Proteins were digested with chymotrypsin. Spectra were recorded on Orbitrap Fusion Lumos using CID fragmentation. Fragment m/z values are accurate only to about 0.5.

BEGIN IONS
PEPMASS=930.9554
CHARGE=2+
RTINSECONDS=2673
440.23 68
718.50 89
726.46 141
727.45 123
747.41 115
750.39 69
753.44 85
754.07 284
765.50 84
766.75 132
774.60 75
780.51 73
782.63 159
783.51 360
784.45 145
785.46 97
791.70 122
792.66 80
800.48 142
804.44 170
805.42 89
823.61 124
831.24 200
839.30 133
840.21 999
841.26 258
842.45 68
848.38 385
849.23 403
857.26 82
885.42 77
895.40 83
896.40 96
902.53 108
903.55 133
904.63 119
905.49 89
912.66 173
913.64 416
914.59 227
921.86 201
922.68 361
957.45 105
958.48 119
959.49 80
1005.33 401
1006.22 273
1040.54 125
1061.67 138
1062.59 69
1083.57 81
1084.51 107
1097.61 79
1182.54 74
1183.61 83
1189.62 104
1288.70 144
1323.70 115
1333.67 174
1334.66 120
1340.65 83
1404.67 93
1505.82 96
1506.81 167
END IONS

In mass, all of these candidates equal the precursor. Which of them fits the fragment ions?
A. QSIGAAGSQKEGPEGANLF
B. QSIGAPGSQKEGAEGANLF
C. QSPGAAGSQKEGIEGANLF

A, sequence QSIGAAGSQKEGPEGANLF. Matched fragment ions of the b and y series: 12 for A, 7 for B and 7 for C.

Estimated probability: 0.99
Fragment matches: {"y(7)": 747.41, "y(8)": 804.44, "y(10)": 1061.67, "y(11)": 1189.62, "y(13)": 1333.67, "y(14)": 1404.67, "y(17)^2+": 823.61, "b(9)": 800.48, "b(14)": 1340.65, "b(18)^2+": 848.38, "b(5)-NH3": 440.23, "b(11)-NH3": 1040.54, "b(12)-NH3": 1097.61, "b(14)-NH3": 1323.70, "p-H2O^2+": 921.86, "y(8) iso1": 805.42, "y(10) iso1": 1062.59, "y(13) iso1": 1334.66}